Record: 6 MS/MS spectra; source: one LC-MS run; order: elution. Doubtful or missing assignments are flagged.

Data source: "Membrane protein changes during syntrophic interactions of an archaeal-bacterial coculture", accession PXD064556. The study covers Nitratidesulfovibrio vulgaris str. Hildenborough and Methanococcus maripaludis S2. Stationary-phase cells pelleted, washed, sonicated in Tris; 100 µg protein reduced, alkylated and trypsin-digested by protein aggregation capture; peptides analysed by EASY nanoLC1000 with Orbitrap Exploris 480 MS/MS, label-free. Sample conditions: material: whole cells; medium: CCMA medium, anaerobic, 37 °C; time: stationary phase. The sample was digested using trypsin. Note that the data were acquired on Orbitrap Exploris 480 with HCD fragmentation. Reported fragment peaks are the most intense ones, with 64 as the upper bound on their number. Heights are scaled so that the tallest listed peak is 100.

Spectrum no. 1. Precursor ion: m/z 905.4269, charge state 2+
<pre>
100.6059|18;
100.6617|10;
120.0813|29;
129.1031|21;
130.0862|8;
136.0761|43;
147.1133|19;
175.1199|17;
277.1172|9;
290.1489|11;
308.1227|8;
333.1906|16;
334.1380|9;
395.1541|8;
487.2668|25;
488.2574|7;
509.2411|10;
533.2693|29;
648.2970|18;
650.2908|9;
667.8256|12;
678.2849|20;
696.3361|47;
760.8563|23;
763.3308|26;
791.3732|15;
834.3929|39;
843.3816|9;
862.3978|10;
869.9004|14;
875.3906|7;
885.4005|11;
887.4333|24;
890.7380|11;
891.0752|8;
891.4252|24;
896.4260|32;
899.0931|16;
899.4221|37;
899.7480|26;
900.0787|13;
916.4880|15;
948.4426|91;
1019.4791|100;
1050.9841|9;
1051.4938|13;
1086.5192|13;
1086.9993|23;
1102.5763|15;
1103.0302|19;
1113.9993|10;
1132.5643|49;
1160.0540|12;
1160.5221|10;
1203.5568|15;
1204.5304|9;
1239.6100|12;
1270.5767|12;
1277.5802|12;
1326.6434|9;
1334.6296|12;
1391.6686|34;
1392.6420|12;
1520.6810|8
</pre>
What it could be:
#1 AAFEGW[Oxidation]LAGKDDAEASR - high, 90%
Organism: Nitratidesulfovibrio vulgaris
Peak identities: 1019.4791 (y10) | 948.4426 (y9) | 1132.5643 (y11) | 696.3361 (y13^2) | 834.3929 (y15^2) | 1391.6686 (y13) | 896.4260 (precursor-H2O^2) | 533.2693 (y5) | 120.0813 (Imm-F) | 763.3308 (y7) | 891.4252 (y8) | 760.8563 (y14^2) | 678.2849 (b6) | 648.2970 (y6) | 175.1199 (y1) | 333.1906 (y3) | 791.3732 (b7) | 869.9004 (y16^2) | 1334.6296 (y12) | 667.8256 (y12^2) | 1277.5802 (b12) | 290.1489 (b3) | 862.3978 (b8) | 277.1172 (int. FE) | 1520.6810 (y14)

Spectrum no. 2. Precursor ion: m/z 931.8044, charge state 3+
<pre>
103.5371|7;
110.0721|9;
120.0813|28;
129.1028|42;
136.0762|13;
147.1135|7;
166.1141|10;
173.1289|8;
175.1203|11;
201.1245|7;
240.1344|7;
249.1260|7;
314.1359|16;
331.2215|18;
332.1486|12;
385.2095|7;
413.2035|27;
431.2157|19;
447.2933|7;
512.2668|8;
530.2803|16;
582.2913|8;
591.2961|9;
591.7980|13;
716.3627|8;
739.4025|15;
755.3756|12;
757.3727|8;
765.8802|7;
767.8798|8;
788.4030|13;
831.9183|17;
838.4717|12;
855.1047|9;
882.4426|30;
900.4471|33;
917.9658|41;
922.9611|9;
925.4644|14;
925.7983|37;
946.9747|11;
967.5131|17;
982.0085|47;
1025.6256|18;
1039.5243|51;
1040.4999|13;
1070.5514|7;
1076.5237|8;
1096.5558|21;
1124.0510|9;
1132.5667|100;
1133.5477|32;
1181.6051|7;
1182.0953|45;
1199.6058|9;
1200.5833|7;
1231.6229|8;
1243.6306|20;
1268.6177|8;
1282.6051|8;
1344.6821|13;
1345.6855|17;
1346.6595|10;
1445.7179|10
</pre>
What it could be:
#1 KQVGVESGDPTTFTTFEEVYEATKK via the M+2 peak - high, 90%
Organism: Nitratidesulfovibrio vulgaris
Peak identities: 129.1028 (y1-H2O) | 925.7983 (precursor-NH3^3 isotope) | 900.4471 (b9) | 882.4426 (b9-H2O) | 120.0813 (Imm-F) | 1096.5558 (y9) | 1243.6306 (y10) | 1345.6855 (y11 isotope) | 967.5131 (y8) | 314.1359 (int. DPT) | 739.4025 (y6) | 925.4644 (precursor-NH3^3) | 1344.6821 (y11) | 136.0762 (Imm-Y) | 591.7980 (b12-NH3^2) | 838.4717 (y7) | 1445.7179 (y12) | 1346.6595 (b13) | 591.2961 (b12-H2O^2) | 1199.6058 (b12) | 385.2095 (int. VGVE) | 147.1135 (y1) | 447.2933 (y4) | 765.8802 (b15-H2O^2) | 240.1344 (b2-NH3)

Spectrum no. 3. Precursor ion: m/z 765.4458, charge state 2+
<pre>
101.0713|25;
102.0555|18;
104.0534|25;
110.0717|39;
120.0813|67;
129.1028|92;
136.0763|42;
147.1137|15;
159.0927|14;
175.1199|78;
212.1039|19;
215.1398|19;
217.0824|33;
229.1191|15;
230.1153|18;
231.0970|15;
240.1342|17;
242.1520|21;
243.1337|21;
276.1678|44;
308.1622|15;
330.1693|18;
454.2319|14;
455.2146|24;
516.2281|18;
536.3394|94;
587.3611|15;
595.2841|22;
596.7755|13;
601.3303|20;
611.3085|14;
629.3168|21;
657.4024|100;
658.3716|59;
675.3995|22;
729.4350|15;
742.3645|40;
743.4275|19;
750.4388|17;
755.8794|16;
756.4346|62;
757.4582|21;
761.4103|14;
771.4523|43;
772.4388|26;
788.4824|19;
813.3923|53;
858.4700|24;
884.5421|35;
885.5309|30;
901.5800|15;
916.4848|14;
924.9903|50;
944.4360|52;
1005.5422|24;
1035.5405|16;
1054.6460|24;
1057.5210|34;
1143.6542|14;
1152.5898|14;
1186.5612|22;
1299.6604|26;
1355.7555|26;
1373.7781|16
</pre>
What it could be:
#1 SELEGLLLGSVTRR - very high, 99%
Organism: Nitratidesulfovibrio vulgaris
Cleavage: one end was not made by the enzyme
Peak identities: 657.4024 (y12^2) | 536.3394 (y10^2) | 175.1199 (y1) | 756.4346 (precursor-H2O^2) | 658.3716 (y6-NH3) | 771.4523 (y7-NH3) | 884.5421 (y8-NH3) | 217.0824 (b2) | 1355.7555 (b13) | 1054.6460 (y10-NH3) | 675.3995 (y6) | 629.3168 (b6) | 788.4824 (y7) | 102.0555 (Imm-E) | 516.2281 (b5) | 330.1693 (b3) | 901.5800 (y8) | 611.3085 (b6-H2O)

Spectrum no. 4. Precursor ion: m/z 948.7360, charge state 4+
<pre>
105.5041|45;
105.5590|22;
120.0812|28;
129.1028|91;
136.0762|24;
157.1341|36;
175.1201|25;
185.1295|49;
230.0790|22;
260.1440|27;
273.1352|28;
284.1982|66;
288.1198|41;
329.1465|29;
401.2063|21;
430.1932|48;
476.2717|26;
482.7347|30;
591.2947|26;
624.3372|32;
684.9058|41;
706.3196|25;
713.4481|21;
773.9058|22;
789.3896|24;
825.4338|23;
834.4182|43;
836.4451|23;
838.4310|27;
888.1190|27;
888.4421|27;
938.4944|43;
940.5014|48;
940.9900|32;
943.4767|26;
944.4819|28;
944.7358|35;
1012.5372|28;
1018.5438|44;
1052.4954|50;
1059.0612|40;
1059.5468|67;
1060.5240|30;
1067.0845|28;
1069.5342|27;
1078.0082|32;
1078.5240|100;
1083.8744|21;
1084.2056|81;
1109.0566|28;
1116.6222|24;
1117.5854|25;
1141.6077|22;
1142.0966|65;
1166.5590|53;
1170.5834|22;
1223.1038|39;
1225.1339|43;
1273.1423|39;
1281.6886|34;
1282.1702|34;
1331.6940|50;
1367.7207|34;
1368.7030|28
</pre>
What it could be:
#1 ALVMKPIETQLDAQVPNLAFAEENIAIKDDLMGR, carrying a calcium ion in place of two protons (+37.947 Da) at an undetermined site - low, 40%
Peak identities: 284.1982 (b3) | 185.1295 (b2) | 1018.5438 (y9) | 834.4182 (y7) | 157.1341 (a2) | 944.7358 (precursor-NH3^4 isotope) | 120.0812 (Imm-F) | 944.4819 (precursor-NH3^4) | 888.4421 (y16-NH3^2) | 838.4310 (b15^2) | 476.2717 (y4) | 591.2947 (y5) | 175.1201 (y1) | 706.3196 (y6) | 1083.8744 (y29^3)

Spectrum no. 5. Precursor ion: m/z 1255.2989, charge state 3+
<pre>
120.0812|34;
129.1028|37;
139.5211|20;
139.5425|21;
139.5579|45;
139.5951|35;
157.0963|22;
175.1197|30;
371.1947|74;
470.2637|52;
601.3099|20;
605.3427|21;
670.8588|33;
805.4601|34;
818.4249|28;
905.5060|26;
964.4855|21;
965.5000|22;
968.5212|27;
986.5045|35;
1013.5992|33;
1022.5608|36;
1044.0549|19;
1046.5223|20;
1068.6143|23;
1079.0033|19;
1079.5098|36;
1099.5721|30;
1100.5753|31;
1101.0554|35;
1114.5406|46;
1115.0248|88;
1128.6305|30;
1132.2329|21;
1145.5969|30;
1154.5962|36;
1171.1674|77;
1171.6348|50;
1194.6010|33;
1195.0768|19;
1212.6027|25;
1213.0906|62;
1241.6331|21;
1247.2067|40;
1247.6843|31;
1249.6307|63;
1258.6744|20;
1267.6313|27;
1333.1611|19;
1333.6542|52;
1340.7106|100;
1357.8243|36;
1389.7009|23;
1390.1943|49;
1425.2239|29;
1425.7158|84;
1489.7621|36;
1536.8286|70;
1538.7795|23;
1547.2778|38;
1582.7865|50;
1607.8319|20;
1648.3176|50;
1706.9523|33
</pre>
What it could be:
#1 GVVDVMADKALMFGENGAVTEAPVPDDLAEEVAILR, carrying a sodium ion in place of a proton (+21.982 Da) at an undetermined site - low, 40%
Peak identities: 1340.7106 (y12) | 1425.7158 (y27^2 isotope) | 371.1947 (b4) | 1536.8286 (y14) | 1249.6307 (precursor-NH3^3) | 470.2637 (b5) | 1333.6542 (y25^2 isotope) | 1390.1943 (y26^2 isotope) | 1114.5406 (b22^2) | 129.1028 (a2) | 1079.5098 (b21^2 isotope) | 1101.0554 (y21^2) | 986.5045 (b10) | 120.0812 (Imm-F) | 670.8588 (y12^2) | 1013.5992 (y9) | 1100.5753 (b11 isotope) | 1099.5721 (b11) | 1128.6305 (y10) | 175.1197 (y1) | 1425.2239 (y27^2) | 1267.6313 (y24^2) | 1212.6027 (b24^2) | 1389.7009 (y26^2) | 157.0963 (b2) | 1607.8319 (y15) | 601.3099 (b6) | 1044.0549 (y20^2) | 1333.1611 (y25^2) | 1079.0033 (b21^2)

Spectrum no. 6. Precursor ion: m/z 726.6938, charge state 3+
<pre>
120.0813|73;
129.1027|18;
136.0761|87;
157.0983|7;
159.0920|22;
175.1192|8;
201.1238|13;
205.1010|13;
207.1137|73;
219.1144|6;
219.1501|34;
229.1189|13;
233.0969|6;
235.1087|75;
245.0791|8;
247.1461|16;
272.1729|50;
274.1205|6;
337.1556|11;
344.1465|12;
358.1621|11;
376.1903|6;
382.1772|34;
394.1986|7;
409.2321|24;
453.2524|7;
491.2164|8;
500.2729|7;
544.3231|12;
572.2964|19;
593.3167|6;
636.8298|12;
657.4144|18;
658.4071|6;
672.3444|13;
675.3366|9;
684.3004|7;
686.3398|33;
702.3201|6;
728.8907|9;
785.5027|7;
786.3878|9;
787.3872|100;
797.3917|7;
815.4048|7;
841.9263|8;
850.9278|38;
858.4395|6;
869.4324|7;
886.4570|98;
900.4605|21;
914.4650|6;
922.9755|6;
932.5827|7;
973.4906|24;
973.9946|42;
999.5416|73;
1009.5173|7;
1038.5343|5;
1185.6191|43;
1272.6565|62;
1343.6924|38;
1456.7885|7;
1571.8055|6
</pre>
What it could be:
#1 TMTEDEISSMVFKLANAIR, carrying a sodium ion in place of a proton (+21.982 Da) at an undetermined site - low, 40%
Peak identities: 120.0813 (Imm-F) | 973.9946 (y17^2 isotope) | 973.4906 (y17^2) | 657.4144 (y6) | 205.1010 (a2) | 544.3231 (y5) | 175.1192 (y1) | 932.5827 (y8) | 785.5027 (y7) | 858.4395 (y15^2) | 914.4650 (y16-NH3^2) | 233.0969 (b2) | 922.9755 (y16^2)